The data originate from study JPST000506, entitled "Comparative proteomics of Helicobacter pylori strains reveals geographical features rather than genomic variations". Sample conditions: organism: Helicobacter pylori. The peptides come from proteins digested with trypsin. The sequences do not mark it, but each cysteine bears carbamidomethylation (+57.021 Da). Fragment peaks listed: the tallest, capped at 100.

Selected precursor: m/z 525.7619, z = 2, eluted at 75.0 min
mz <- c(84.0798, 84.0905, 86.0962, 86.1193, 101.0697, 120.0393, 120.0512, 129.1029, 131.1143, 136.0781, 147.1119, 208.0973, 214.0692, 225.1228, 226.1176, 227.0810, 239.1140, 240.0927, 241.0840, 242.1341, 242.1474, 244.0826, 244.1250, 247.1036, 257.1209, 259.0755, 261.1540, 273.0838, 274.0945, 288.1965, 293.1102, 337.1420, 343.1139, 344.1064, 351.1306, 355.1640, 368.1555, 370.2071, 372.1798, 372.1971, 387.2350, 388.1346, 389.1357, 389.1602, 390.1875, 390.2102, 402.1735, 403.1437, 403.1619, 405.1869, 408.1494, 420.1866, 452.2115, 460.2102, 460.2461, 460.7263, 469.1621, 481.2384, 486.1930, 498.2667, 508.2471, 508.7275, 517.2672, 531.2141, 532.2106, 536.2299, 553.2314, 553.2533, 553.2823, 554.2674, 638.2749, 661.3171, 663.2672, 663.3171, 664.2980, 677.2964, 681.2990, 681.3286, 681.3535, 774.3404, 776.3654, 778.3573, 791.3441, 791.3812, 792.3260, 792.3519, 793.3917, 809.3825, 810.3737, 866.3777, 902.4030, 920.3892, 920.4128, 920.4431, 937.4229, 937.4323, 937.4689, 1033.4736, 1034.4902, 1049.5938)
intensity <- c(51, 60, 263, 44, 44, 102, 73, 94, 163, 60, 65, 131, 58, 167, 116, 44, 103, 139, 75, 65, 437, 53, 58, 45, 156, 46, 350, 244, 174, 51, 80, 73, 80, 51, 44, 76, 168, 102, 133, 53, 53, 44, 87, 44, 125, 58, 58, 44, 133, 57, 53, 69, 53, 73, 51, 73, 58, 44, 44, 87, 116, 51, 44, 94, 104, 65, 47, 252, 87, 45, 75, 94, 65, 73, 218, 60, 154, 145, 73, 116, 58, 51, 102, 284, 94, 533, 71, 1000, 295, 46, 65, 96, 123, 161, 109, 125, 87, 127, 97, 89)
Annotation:
y1 +K: 147.1119
y2 +N: 261.1540
y4 +YE: 553.2533
y5 +Q: 681.3286
y6 +Q: 809.3825
y6 2+: 405.1869
y7 +Q: 937.4323
b2 +LQ: 242.1474
b3 +Q: 370.2071
b4 +Q: 498.2667
b5 +Y: 661.3171
y1-H2O: 129.1029
y2-NH3: 244.1250
y3-H2O: 372.1798
y4-NH3: 536.2299
y5-H2O: 663.3171
y5-NH3: 664.2980
y6-H2O: 791.3812
y6-NH3: 792.3519
y7-NH3: 920.4128
y7-H2O 2+: 460.2102
b2-NH3: 225.1228
b4-NH3: 481.2384
int. QQ: 257.1209
int. YE: 293.1102
int. QQY: 420.1866
imm. K-NH3: 84.0798
imm. L/I: 86.0962
imm. Q: 101.0697
imm. Y: 136.0781
Call: LQQQYENK
Reliability: 99%
Mods: none | Chemical formula: C45H71N13O16 | Calculated mass: 1049.5142 Da | Explained intensity: 47% | Bonds covered: 7 of 7 | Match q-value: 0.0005 | Protein's organism: Helicobacter pylori | Measured neutral mass: 1049.509 Da